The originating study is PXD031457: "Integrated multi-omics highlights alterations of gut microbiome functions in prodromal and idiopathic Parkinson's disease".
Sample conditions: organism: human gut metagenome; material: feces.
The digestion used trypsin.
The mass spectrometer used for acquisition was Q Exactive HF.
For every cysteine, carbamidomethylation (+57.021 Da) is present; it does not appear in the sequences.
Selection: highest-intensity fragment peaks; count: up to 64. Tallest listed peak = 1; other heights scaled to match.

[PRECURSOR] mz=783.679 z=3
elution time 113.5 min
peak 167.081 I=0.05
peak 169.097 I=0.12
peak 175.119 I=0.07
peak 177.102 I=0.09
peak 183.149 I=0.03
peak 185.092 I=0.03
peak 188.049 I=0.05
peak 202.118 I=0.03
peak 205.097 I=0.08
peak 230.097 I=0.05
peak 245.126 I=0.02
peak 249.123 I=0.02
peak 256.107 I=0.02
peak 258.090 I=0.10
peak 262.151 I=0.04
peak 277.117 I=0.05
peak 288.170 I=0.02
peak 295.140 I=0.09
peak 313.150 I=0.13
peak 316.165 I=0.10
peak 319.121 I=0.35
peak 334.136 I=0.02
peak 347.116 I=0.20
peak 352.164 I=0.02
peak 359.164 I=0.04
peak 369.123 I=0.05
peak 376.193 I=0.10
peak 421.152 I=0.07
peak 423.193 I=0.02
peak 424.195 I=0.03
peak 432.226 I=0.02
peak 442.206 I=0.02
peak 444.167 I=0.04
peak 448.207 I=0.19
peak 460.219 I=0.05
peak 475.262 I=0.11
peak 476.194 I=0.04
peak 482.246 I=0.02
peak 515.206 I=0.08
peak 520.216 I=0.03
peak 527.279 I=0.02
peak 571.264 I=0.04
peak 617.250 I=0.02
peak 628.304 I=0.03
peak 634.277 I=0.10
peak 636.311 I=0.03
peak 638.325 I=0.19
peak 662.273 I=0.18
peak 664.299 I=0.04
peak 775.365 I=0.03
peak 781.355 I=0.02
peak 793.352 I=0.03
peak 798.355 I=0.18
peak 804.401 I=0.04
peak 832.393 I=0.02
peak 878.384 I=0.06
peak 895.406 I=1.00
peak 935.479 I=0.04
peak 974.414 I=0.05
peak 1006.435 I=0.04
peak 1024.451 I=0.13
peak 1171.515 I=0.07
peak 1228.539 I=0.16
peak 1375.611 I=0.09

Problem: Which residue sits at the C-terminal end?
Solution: Arginine, written R.

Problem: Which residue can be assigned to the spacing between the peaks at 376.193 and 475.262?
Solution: The residue mass of valine (V) is 99.068, which matches the gap of 99.069.

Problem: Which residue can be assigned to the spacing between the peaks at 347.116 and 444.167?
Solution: The gap amounts to 97.051; the matching residue is proline (P) at residue mass 97.053.

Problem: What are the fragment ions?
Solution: y1 = 175.119 | y2 = 262.151 | y3 = 376.193 | y4 = 475.262 | y5 = 638.325 | y6 = 798.355 | y7 = 895.406 | y7^2 = 448.207 | y8 = 1024.451 | y9 = 1171.515 | y10 = 1228.539 | y11 = 1375.611 | b2 = 347.116 | b3 = 444.167 | b4 = 515.206 | b5 = 662.273 | b8 = 974.414 | y2-17 = 245.126 | y3-17 = 359.164 | y7-17 = 878.384 | y8-18 = 1006.435 | a2 = 319.121 | a5 = 634.277 | int. PS-18 = 167.081 | int. PA = 169.097 | int. FG-28 = 177.102 | int. PS = 185.092 | int. FG = 205.097 | int. PC-28 = 230.097 | int. FE-28 = 249.123 | int. PC = 258.090 | int. FE = 277.117 | int. PSQ-18 = 295.140 | int. PSQ = 313.150 | int. PAF = 316.165 | int. FGF = 352.164 | int. PCY = 421.152 | int. FPSQ = 460.219 | int. PAFPSQ = 628.304

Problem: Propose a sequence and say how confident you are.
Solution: CWPAFPSQFGFEPCYVNSR (prob. 99%)

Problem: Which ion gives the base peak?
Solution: The ion y7 accounts for m/z 895.406: the last 7 residues (PCYVNSR), charge 1+.

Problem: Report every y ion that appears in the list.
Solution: y1, y2, y3, y4, y5, y6, y7, y8, y9, y10 and y11.

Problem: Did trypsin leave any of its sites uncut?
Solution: It has none.